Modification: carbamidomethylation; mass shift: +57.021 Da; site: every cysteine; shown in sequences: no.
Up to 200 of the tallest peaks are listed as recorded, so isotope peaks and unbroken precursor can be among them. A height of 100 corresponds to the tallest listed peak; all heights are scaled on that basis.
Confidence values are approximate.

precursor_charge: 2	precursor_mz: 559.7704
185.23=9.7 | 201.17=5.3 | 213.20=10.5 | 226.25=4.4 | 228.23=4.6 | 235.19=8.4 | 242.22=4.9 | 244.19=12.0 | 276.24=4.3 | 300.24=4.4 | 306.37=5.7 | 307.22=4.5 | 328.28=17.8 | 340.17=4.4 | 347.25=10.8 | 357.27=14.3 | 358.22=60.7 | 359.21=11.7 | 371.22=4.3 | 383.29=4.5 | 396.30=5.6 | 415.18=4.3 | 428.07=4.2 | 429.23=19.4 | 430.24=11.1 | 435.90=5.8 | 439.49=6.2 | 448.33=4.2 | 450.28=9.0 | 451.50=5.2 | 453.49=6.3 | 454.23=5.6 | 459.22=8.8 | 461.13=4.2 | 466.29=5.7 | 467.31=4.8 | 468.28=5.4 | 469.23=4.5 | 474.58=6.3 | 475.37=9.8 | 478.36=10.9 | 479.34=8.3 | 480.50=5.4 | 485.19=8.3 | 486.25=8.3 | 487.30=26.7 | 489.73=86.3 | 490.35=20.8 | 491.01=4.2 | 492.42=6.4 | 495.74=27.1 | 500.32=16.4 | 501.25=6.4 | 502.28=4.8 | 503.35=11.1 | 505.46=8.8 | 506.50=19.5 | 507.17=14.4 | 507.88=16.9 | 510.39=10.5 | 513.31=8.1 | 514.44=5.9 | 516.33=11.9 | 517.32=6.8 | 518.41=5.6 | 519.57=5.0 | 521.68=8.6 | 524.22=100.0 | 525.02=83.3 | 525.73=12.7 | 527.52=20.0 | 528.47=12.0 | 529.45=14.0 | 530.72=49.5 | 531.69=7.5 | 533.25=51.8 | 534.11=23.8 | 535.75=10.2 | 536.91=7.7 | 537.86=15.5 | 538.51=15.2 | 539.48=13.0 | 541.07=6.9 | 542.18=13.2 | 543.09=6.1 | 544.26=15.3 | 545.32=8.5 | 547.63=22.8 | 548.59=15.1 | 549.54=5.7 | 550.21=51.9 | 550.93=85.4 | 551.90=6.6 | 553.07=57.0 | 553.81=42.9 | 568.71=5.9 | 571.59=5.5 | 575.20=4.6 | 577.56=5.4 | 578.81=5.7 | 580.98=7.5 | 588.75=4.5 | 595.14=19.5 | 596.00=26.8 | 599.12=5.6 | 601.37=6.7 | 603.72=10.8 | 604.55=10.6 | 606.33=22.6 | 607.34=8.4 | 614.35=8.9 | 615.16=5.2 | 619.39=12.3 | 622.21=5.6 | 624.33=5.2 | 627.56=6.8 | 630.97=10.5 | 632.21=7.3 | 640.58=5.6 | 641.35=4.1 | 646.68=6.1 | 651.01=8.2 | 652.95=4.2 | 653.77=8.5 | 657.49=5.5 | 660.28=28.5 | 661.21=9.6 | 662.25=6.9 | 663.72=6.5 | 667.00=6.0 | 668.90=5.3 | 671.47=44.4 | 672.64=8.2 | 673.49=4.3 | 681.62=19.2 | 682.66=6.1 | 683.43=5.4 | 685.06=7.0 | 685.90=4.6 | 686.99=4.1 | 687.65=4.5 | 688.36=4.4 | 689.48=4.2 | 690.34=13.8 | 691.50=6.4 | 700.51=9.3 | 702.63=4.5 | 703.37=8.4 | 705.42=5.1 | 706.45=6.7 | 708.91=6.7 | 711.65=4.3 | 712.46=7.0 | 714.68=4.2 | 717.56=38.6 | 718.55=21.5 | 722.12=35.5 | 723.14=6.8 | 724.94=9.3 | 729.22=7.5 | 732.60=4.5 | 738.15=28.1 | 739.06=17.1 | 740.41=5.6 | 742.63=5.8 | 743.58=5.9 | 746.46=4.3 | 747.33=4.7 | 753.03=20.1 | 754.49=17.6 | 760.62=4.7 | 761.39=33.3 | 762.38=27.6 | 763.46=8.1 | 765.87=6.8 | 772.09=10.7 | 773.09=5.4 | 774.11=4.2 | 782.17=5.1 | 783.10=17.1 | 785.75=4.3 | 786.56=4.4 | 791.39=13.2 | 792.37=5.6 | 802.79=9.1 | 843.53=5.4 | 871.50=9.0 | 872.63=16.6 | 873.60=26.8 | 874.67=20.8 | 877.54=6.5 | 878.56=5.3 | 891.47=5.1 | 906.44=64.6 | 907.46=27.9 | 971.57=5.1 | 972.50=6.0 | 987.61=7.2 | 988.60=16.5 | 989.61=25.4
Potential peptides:
1) VLDMCAAPGGK (prob. 0.99)
Error: +0.2 ppm; Bonds covered: 7 of 10; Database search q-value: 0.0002; Measured neutral mass: 1117.526 Da; Stretches of unproven order: V1-L2, P8-G10
Assignments: [(550.93, "parent-H2O^2"), (906.44, "y9"), (358.22, "y4"), (761.39, "b7"), (660.28, "y7"), (907.46, "y9 M+1"), (429.23, "y5"), (328.28, "b3"), (500.32, "y6"), (690.34, "b6"), (791.39, "y8"), (619.39, "b5"), (359.21, "y4 M+1"), (213.20, "b2"), (185.23, "a2"), (661.21, "y7 M+1"), (459.22, "b4"), (501.25, "y6 M+1"), (691.50, "b6 M+1"), (972.50, "b10"), (792.37, "y8 M+1"), (300.24, "a3")]

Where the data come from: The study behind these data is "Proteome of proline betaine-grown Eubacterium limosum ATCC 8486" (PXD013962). Sample source (organism): Eubacterium limosum. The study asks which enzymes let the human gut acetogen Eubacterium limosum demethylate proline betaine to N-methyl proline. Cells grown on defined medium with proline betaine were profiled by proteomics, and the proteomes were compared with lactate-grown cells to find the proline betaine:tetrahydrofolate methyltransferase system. Recorded for this sample: strain: ATCC 8486; material: cells; medium: defined medium with 50 mM proline betaine; treatment: growth substrate proline betaine. Proteolysis: trypsin. Instrument: Orbitrap Fusion. Fragment tolerance: 0.5 m/z.